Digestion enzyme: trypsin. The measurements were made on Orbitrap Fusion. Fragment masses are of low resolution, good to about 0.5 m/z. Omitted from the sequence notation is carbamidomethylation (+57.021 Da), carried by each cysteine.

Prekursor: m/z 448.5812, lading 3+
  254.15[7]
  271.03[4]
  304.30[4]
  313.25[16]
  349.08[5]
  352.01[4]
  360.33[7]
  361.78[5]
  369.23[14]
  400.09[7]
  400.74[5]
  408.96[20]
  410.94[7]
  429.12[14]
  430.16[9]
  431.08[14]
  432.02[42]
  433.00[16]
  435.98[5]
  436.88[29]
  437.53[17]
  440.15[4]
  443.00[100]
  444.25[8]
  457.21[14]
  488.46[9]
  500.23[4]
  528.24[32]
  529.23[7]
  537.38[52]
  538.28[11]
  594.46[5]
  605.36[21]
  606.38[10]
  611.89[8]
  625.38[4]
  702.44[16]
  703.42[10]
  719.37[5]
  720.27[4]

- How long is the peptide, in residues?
  Residue count: 12.

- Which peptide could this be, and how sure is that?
  NRGEAPPPRPPR (prob. 99%)

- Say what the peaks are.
  b(2) 271.03, b(6)(2+) 313.25, y(6)(2+) 360.33, b(7)(2+) 361.78, y(3) 369.23, y(7)(2+) 408.96, b(4)-17 440.15, prec-18(3+) 443.00, y(8)(2+) 444.25, b(4) 457.21, b(9)(2+) 488.46, b(5) 528.24, b(5) 13C 529.23, y(10)(2+) 537.38, y(5)-17 605.36, y(5)-17 13C 606.38, b(6) 625.38, y(6)-17 702.44, y(6) 719.37